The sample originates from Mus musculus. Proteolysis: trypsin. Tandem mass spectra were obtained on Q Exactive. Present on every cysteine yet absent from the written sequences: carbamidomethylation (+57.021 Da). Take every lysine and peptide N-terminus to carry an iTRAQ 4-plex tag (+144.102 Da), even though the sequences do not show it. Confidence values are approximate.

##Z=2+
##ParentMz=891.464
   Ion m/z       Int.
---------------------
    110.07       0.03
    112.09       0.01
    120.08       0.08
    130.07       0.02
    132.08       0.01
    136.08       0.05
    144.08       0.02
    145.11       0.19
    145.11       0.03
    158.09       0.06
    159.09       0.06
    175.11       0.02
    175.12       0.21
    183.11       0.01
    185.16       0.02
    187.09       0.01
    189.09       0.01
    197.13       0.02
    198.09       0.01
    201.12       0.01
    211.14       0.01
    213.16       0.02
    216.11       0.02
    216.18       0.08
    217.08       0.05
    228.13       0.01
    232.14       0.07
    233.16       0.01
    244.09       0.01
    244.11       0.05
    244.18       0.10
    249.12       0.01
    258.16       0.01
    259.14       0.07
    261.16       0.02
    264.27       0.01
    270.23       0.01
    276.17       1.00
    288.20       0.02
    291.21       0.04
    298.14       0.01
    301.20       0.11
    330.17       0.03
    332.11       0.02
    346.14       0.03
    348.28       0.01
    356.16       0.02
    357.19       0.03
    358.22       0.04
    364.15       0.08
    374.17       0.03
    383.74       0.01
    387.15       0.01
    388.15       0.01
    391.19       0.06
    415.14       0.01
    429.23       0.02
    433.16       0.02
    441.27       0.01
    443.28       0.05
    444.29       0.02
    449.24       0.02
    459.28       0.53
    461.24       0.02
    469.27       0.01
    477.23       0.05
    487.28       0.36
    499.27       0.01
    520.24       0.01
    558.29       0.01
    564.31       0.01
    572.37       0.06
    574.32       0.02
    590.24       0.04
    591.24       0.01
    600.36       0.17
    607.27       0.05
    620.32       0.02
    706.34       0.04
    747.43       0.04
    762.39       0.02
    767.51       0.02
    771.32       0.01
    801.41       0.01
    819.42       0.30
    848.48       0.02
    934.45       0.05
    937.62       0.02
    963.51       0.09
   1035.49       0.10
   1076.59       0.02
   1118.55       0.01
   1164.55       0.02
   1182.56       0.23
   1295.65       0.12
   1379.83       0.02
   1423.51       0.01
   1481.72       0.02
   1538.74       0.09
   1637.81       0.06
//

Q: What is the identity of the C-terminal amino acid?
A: Arginine (R).

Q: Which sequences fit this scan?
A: VGWIFTDLVSEDTR
Match confidence: 99%

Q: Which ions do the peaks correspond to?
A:
- y(2), 276.17
- a(3), 459.28
- b(3), 487.28
- y(7), 819.42
- y(10), 1182.56
- y(1), 175.12
- intact tag, 145.11
- b(4), 600.36
- y(11), 1295.65
- b(2), 301.20
- y(9), 1035.49
- b(1), 244.18
- b(7), 963.51
- y(13), 1538.74
- imm. F, 120.08
- a(1), 216.18
- int FTD, 364.15
- y(2)-NH3, 259.14
- a(4), 572.37
- y(3), 391.19
- imm. W, 159.09
- y(1)-NH3, 158.09
- y(5), 607.27
- int GW, 244.11
- int IFTD, 477.23
- y(8), 934.45
- int TD, 217.08
- y(5)-NH3, 590.24
- b(5), 747.43
- y(6), 706.34
- y(3)-NH3, 374.17
- int TDL, 330.17
- int FTD-H2O, 346.14
- int GWI, 357.19
- int LV, 213.16
- y(12), 1481.72
- y(10)-H2O, 1164.55
- b(8), 1076.59
- int TDLV, 429.23
- int SEDT, 433.16
- b(6), 848.48
- int LV-CO, 185.16
- int IF, 261.16
- int GW-CO, 216.11
- int SED, 332.11
- int FT, 249.12
- y(7)-H2O, 801.41
- y(2)-H2O, 258.16
- imm. R-NH3, 112.09
- y(4), 520.24
- b(3)-H2O, 469.27
- int TD-CO, 189.09
- int IF-CO, 233.16

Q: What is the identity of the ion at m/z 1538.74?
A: m/z 1538.74 is identified as y(13), representing the last 13 residues (GWIFTDLVSEDTR), charge 1+.

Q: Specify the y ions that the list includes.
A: y1, y2, y3, y4, y5, y6, y7, y8, y9, y10, y11, y12 and y13.